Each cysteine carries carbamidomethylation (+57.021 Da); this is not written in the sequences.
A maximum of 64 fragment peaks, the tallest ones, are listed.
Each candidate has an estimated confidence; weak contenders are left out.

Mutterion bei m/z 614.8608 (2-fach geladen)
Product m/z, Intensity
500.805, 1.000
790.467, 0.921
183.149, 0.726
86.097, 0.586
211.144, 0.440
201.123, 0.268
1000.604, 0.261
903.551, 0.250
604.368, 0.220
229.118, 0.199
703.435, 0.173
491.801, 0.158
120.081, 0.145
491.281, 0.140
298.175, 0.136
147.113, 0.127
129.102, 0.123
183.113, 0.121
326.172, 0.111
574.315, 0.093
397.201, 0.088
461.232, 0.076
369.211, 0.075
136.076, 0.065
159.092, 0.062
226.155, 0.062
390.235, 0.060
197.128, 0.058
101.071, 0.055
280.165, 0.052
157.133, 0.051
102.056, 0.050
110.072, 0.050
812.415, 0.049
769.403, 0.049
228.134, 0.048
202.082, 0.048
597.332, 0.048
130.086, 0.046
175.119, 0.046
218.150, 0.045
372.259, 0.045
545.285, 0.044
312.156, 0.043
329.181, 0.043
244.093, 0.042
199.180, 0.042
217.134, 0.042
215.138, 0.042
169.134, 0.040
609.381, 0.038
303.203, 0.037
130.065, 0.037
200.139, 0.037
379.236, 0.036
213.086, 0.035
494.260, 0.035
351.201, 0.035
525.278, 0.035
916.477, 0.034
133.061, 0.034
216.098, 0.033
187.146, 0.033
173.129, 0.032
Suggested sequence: LDPLSVLTSGVK
Probability correct: 99%
Modified residues: none; Calculated mass: 1227.7075 Da; Matched intensity: 75%; Bonds covered: 9 of 11; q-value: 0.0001; Source protein: polyribonucleotide nucleotidyltransferase (PSYICH_LOCUS13330, A0A9P0D3R5); Neutral mass: 1227.707 Da; Stretches of unproven order: L1-D2, G10-V11
Peak annotations: 147.113 [y1], 303.203 [y3], 390.235 [y4], 491.281 [y5], 604.368 [y6], 703.435 [y7], 790.467 [y8], 903.551 [y9], 1000.604 [y10], 500.805 [y10(2+)], 229.118 [b2], 326.172 [b3], 129.102 [y1-H2O], 130.086 [y1-NH3], 491.801 [y10-H2O(2+)], 201.123 [a2], 298.175 [a3], 183.149 [int(PL-CO)], 187.146 [int(LT-CO)], 197.128 [int(LT-H2O)], 211.144 [int(PL)], 213.086 [int(DP)], 215.138 [int(LT)], 86.097 [imm(L/I)]

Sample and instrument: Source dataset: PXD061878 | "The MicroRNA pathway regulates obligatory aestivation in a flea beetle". Organism of origin: Psylliodes chrysocephalus. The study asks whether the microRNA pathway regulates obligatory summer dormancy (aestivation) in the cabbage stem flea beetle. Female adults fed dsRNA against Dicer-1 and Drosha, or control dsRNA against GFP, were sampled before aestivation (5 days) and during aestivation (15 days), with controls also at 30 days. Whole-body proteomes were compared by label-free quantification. Recorded for this sample: material: whole body, adult females (pool of 4). Digestion protease: trypsin. MS/MS on Q Exactive, fragmentation by HCD.